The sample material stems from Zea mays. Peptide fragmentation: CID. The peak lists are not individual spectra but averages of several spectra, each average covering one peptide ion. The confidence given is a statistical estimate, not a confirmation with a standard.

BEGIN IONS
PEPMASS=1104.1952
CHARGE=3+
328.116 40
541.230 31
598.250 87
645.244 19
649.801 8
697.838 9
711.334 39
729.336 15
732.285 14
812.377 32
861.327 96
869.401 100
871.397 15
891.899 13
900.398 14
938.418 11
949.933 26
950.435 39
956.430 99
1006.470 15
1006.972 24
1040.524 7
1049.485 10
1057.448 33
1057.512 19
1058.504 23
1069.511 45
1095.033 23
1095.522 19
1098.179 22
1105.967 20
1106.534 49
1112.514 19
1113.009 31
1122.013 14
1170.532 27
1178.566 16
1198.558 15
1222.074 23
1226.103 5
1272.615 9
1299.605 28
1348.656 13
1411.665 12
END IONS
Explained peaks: 328.116: y3 +DGH, 541.230: y5 +NV, 598.250: y6 +G, 711.334: y7 +I, 812.377: y8 +T, 869.401: y9 +G, 956.430: y10 +S, 1069.511: y11 +L, 1198.558: y12 +E, 1299.605: y13 +T, 950.435: y19^2, 1006.972: y20^2 +L, 732.285: b8, 861.327: b9 +E, 1057.448: b11 +PV, 1170.532: b12 +I, 1411.665: b14 +QL, 938.418: y10-18, 697.838: y14-18^2, 1098.179: precursor-18^3
Leading candidate: WGGSGGETEPVIQLGDSEVLTELSGTIGNVDGH
Confidence: 0.99
PTMs: none